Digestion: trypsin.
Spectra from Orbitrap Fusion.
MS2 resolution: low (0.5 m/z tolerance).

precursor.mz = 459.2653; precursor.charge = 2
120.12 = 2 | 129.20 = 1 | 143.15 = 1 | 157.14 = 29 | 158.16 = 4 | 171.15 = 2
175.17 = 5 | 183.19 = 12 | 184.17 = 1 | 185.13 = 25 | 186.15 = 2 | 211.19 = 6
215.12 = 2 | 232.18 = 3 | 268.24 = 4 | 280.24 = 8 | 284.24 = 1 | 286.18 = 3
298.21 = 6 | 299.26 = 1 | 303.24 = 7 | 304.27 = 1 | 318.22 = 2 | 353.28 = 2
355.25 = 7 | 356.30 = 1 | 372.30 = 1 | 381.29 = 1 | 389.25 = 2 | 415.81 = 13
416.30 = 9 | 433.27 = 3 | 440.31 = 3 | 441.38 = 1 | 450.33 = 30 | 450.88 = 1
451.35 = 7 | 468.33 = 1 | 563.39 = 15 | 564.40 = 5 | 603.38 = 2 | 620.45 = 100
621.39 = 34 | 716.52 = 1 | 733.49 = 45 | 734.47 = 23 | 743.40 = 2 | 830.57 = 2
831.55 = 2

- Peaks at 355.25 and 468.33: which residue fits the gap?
  gap=113.08; residue=leucine or isoleucine (L/I); residue mass=113.08

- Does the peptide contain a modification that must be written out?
  No, none.

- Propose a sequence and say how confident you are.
  SPLGLFAGR
How sure: very high

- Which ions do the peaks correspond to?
  120.12 [imm F], 157.14 [a2+ or y1-H2O+], 175.17 [y1+], 185.13 [b2+], 232.18 [y2+], 280.24 [b3-H2O+], 286.18 [y3-NH3+], 298.21 [b3+], 303.24 [y3+], 355.25 [b4+], 356.30 [b4+ isotope], 415.81 [y8++], 433.27 [y4-NH3+], 440.31 [a5+], 468.33 [b5+], 563.39 [y5+], 564.40 [y5+ isotope], 620.45 [y6+], 621.39 [y6+ isotope], 733.49 [y7+], 734.47 [y7+ isotope]